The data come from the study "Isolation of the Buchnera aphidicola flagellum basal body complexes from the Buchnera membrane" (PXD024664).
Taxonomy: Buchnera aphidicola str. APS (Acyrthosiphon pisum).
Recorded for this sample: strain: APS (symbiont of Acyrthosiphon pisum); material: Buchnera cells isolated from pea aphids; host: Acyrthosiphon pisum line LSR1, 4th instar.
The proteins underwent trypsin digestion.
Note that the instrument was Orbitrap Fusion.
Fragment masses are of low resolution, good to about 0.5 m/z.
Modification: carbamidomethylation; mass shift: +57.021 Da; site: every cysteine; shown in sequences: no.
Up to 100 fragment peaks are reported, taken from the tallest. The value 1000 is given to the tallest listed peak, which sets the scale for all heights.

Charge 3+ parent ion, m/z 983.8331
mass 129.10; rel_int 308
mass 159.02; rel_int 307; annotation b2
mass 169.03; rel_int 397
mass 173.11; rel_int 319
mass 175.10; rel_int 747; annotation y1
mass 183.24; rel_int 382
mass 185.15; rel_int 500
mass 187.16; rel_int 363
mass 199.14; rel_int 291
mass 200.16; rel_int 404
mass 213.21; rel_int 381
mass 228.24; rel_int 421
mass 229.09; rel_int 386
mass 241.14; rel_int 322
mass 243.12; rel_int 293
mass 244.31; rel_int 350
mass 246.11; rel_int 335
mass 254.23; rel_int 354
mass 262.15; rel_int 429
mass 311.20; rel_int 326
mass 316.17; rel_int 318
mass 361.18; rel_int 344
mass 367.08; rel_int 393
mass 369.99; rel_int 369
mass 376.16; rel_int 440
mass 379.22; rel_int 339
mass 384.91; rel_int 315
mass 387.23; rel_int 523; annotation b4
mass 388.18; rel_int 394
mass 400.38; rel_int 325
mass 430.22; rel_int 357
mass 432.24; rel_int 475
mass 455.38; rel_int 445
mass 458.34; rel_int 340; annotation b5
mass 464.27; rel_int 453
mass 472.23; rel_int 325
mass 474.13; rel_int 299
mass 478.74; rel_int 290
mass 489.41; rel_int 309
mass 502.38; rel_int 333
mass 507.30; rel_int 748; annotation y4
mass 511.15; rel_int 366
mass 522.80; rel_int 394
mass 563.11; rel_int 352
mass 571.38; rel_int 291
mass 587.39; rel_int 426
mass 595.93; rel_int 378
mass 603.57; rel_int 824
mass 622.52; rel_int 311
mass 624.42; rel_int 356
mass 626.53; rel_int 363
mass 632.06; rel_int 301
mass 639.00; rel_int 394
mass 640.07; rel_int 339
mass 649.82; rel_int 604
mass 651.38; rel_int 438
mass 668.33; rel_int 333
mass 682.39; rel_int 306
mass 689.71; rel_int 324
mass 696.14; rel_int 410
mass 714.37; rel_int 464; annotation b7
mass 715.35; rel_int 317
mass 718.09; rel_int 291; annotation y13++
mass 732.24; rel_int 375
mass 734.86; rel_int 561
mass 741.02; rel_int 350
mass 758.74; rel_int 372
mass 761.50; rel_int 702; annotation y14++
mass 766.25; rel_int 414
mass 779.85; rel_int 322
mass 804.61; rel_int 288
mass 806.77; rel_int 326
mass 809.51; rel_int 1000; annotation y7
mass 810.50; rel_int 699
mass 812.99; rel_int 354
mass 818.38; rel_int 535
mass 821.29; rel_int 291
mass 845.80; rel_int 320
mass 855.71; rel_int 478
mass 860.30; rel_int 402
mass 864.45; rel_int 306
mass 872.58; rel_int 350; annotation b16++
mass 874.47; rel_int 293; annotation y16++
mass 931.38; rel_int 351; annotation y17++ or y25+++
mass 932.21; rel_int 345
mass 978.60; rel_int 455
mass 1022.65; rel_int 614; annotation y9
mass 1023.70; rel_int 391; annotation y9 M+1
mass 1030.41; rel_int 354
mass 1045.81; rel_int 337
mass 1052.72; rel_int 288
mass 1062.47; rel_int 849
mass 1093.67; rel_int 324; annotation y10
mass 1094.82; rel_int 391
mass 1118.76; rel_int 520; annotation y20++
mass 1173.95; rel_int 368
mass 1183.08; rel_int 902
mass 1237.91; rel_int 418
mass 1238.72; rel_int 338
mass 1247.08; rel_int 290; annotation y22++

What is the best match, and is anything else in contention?
TGLDAQQINM(ox)NIISNNLANVSTNGFKR
Probability: 0.99
Not ruled out: nothing close

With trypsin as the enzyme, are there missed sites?
Missed after K26; count 1.

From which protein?
Flagellar basal-body rod protein FlgG (flgG, P57424), residues 10 to 36.